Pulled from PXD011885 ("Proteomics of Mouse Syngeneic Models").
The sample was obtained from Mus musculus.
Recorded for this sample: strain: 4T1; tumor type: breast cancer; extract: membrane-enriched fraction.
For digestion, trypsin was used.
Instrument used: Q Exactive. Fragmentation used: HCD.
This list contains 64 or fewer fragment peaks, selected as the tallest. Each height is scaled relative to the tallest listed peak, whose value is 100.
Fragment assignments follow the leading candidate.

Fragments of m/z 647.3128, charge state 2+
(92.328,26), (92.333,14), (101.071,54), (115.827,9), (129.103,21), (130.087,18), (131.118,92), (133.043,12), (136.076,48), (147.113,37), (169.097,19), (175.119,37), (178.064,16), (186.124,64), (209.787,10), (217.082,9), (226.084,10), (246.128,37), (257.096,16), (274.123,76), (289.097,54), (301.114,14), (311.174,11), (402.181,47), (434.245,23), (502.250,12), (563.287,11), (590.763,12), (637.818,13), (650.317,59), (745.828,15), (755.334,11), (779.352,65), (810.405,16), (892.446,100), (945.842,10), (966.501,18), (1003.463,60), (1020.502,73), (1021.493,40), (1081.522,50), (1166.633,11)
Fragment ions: {"y8": 892.45, "b2": 274.12, "y9": 1020.50, "y7": 779.35, "y6": 650.32, "Imm-Q": 101.07, "int. C(cam)Q": 289.10, "b3": 402.18, "y1": 147.11, "a2": 246.13, "y4": 434.25, "y1-H2O": 129.10, "y1-NH3": 130.09, "y10++": 590.76, "Imm-C(cam)": 133.04, "y5": 563.29, "int. ES": 217.08}
Candidate: IC(cam)QLESEGMVK, 0.99
Calculated mass: 1292.6105 Da | Precursor error: +0.5 ppm | Explained intensity: 52% | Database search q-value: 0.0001 | From protein: Nesprin-3 (Syne3, Q4FZC9) | Species: Mus musculus | Measured neutral mass: 1292.611 Da | Order not fixed by the main ion series: G8-V10